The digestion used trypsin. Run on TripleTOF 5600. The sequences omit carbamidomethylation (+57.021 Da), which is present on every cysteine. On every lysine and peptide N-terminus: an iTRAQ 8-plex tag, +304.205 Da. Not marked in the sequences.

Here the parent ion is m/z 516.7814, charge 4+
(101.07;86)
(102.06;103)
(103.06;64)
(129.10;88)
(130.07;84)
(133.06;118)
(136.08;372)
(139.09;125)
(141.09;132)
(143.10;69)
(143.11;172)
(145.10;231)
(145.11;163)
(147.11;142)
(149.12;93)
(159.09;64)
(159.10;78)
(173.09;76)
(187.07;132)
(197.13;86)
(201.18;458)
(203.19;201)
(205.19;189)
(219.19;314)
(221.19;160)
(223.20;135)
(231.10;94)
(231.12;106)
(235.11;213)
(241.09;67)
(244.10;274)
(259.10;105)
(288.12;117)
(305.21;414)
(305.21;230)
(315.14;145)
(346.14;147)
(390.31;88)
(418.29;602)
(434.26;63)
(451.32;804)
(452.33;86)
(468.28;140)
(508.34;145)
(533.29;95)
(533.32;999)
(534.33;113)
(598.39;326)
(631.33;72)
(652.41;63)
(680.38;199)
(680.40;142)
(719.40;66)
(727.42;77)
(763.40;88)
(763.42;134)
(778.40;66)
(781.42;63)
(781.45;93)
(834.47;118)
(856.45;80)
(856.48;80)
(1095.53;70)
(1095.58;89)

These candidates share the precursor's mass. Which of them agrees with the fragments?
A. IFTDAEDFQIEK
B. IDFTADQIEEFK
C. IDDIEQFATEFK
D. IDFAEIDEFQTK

Final answer: B, IDFTADQIEEFK. Totals of matched b and y ions: 3 for A, 9 for B, 5 for C and 4 for D.

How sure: almost certain
Annotation: int(TAD) = 288.12, intact tag = 305.21, a1 = 390.31, b1 = 418.29, y1 = 451.32, b2 = 533.32, y2 = 598.39, a3 = 652.41, b3 = 680.40, y3 = 727.42, b4-H2O = 763.42, b4 = 781.45, b5-H2O = 834.47, y4 = 856.48, b7 = 1095.58